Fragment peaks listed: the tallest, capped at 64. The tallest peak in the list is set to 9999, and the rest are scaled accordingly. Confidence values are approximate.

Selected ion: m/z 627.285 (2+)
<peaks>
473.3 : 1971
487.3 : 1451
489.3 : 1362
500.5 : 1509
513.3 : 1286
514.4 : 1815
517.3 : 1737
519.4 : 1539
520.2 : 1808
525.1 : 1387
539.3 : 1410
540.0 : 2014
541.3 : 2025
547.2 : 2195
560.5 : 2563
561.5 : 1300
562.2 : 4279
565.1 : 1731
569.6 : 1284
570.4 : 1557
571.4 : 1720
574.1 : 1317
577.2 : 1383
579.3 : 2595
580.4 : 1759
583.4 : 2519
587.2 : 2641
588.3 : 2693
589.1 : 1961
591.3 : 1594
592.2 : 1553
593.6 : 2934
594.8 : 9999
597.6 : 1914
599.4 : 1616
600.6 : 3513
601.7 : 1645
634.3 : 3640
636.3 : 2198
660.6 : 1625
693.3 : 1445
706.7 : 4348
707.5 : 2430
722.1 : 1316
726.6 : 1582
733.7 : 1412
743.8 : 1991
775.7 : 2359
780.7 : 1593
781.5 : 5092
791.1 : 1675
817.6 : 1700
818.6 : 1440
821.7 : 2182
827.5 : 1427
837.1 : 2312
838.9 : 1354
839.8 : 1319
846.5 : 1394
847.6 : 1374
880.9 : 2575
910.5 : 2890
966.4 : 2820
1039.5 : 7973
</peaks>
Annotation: 547.2 y4, 634.3 y5 +S, 781.5 y6 +F, 910.5 y7 +E, 1039.5 y8 +E, 473.3 b4
Likeliest peptide: TLEEFSNEER (99%)
Theoretical neutral mass: 1252.5572 Da; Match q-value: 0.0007

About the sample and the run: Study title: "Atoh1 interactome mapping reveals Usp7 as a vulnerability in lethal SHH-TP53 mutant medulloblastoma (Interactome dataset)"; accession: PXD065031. The sample derives from Mus musculus. Proteolysis was carried out with trypsin. Instrument used: LTQ Orbitrap Velos. Fragmentation used: CID. MS2 resolution: low (0.5 m/z tolerance).